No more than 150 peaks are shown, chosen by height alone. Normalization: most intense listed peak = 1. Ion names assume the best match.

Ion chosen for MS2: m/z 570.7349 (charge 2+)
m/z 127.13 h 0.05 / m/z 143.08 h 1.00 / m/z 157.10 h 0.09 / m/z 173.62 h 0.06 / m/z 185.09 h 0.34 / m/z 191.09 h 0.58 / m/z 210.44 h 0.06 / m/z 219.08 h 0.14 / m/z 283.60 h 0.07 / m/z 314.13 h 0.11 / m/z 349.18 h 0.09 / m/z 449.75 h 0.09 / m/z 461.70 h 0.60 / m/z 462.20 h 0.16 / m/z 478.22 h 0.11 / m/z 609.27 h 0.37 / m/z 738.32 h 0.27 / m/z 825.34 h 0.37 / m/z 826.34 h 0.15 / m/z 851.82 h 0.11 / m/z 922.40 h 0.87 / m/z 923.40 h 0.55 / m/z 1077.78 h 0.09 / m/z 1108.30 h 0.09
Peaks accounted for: y3 (349.18), y4 (478.22), y5 (609.27), y6 (738.32), y7 (825.34), y8 (922.40), y8^2 (461.70), b2 (219.08), a2 (191.09), int(PS-28) (157.10), int(PS) (185.09), int(PSE) (314.13), y8^2 13C (462.20), y7 13C (826.34), y8 13C (923.40)
ID: SMPSEMESSR
How sure: near certain, 99%
Lower-ranked matches: none
Formula: C43H73N13O19S2
Residues the ladder does not order: S1-M2, S8-R10

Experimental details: Sample source (organism): Homo sapiens. Fragmentation: HCD.